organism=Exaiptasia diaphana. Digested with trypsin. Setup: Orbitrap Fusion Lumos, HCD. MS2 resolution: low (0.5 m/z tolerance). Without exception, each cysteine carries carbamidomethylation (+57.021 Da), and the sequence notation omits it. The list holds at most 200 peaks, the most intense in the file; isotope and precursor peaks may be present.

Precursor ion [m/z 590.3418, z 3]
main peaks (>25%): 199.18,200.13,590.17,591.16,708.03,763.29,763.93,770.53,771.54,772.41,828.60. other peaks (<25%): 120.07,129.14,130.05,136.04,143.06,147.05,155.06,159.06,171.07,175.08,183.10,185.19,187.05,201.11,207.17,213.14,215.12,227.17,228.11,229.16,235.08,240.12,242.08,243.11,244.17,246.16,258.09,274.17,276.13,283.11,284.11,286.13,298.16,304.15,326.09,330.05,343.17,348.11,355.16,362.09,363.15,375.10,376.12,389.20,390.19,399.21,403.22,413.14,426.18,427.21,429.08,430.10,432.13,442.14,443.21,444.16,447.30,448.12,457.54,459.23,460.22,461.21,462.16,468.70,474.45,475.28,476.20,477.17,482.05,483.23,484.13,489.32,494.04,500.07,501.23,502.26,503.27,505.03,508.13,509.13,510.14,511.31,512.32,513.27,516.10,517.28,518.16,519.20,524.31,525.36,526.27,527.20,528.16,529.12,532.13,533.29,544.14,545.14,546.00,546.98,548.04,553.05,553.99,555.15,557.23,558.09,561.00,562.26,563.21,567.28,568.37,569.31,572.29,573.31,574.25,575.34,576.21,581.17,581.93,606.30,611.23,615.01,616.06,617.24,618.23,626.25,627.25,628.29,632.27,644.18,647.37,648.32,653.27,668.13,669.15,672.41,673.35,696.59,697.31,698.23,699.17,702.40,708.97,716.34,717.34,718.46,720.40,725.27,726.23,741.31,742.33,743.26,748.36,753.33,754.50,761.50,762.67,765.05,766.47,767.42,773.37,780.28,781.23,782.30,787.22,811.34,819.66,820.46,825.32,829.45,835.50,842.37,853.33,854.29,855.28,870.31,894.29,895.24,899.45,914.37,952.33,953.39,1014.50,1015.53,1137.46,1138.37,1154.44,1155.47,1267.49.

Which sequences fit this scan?
1) ILQADDVDKVVAIIEK (confidence 99%)

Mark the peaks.
147.05 y1, 276.13 y2, 389.20 y3, 502.26 y4, 573.31 y5, 672.41 y6, 1014.50 y9, 615.01 y11^2+, 708.03 y13^2+, 828.60 y15^2+, 227.17 b2, 355.16 b3, 426.18 b4, 870.31 b8, 258.09 y2-H2O, 754.50 y7-NH3, 199.18 a2, 574.25 y5 iso1, 673.35 y6 iso1, 1015.53 y9 iso1

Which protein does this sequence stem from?
Proteasome subunit alpha type (A0A913X259), residues 222 to 237.